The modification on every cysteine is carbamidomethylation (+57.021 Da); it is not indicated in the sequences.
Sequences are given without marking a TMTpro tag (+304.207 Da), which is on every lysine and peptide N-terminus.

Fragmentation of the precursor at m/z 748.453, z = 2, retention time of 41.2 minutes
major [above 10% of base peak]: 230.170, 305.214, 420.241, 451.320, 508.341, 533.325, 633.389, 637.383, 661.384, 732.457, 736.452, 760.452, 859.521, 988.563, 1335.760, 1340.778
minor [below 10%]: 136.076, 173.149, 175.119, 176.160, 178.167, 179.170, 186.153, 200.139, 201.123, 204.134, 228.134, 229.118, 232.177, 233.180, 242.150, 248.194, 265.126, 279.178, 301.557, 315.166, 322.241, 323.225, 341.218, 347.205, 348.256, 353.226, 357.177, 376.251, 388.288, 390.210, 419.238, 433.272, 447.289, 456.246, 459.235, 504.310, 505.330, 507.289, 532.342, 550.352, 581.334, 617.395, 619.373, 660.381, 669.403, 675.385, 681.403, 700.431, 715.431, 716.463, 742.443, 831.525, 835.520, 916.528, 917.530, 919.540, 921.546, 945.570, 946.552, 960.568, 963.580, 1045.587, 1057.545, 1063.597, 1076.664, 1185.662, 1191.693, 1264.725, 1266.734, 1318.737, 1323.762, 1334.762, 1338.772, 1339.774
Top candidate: DIQVVEGK (very high, 99%)
Mods: only the fixed ones | Monoisotopic mass: 1494.8903 Da | Backbone bonds with an ion: 7 of 7
Marked peaks: 420.24 b1; 661.38 b3; 760.45 b4; 508.34 y2; 533.33 b2; 637.38 y3; 736.45 y4; 859.52 b5; 451.32 y1; 732.46 a4; 988.56 b6; 305.21 whole tag; 633.39 a3; 835.52 y5; 505.33 a2; 1076.66 y7; 619.37 y3-H2O; 242.15 IQ internal; 946.55 y6-NH3; 831.53 a5; 963.58 y6; 1045.59 b7; 341.22 IQV internal; 228.13 QV internal; 960.57 a6; 201.12 VE-CO internal; 945.57 y6-H2O; 456.25 QVVE internal; 742.44 b4-H2O; 200.14 QV-CO internal; 229.12 VE internal

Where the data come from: Sampled organism(s): Rattus norvegicus. Recorded for this sample: material: whole brain. The protein sample was treated with trypsin for digestion. Data were collected with HCD fragmentation on Orbitrap Fusion.